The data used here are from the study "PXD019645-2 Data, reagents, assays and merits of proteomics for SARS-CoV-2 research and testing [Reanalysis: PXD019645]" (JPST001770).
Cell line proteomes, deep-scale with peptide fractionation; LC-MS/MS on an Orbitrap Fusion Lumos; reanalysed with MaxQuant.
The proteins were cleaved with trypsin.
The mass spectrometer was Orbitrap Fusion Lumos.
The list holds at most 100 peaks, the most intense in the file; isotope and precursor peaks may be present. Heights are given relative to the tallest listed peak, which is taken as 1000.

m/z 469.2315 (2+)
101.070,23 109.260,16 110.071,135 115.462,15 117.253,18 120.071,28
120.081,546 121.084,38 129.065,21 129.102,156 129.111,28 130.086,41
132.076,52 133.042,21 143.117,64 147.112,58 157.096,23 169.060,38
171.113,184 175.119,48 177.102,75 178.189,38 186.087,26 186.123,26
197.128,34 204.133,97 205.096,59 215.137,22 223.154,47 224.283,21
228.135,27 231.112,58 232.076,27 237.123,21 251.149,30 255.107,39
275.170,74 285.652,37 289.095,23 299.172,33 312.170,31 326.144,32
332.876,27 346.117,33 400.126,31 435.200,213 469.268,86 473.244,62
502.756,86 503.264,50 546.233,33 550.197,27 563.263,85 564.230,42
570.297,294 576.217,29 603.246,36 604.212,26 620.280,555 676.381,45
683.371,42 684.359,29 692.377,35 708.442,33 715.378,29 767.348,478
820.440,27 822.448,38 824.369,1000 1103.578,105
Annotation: 147.11: y_1+, 204.13: y_2+, 275.17: y_3+, 435.20: y_4+, 563.26: y_5+, 620.28: y_6+, 767.35: y_7+, 824.37: y_8+, 171.11: b_2+, 503.26: b_5+, 129.10: y_1-H2O+, 130.09: y_1-NH3+, 186.12: y_2-H2O+, 546.23: y_5-NH3+, 143.12: a_2+, 129.07: int. AG, 177.10: int. GF-CO, 186.09: int. GQ, 205.10: int. GF, 232.08: int. C[+57.0215]A, 289.10: int. QC[+57.0215], 346.12: int. GQC[+57.0215], 101.07: Imm-Q, 120.08: Imm-F, 133.04: Imm-C(cam), 121.08: Imm-F isotope
ID: IGFGQC[+57.0215]AGK
Certainty: secure
Alternative assignments: nothing close
Elemental formula: C40H64N12O12S
Calculated mass: 936.4487 Da
Explained intensity: 67%
Cleavages seen: 8 of 8
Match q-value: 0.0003
Measured neutral mass: 936.448 Da